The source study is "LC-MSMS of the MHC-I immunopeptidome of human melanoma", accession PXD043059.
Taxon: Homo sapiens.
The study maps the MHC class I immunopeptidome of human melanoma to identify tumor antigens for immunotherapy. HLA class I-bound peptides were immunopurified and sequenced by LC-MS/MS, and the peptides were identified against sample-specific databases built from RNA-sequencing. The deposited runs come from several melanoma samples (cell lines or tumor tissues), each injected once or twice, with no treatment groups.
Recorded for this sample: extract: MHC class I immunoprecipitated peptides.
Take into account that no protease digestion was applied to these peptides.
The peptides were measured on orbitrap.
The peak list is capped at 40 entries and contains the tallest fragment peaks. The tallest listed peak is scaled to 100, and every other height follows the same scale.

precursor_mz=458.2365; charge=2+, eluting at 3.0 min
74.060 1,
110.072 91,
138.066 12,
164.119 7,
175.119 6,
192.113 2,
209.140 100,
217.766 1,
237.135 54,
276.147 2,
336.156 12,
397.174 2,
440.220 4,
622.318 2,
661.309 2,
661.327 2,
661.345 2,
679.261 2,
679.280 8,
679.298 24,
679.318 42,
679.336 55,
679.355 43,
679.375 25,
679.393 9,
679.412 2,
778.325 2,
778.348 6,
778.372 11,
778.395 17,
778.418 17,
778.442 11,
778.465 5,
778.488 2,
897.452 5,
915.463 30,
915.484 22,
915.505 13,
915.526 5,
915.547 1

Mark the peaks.
175.12,y_1
622.32,y_6
679.34,y_7
778.40,y_8
237.14,b_2
661.33,y_7-H2O
276.15,b_3-H2O
209.14,a_2
915.46,p
74.06,immonium T
110.07,immonium H

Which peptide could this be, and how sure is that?
HVGSTTASR
P(correct): 99%
Lower-ranked matches: none in contention

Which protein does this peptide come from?
Lysine-specific histone demethylase 1A (KDM1A, O60341), residues 680 to 688.

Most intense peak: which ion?
For m/z 209.140, the assignment is a_2: the first 2 residues (HV), charge 1+, minus CO.

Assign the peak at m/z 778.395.
m/z 778.395, ion y_8, the last 8 residues (VGSTTASR), charge 1+.

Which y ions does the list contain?
y1, y6, y7 and y8.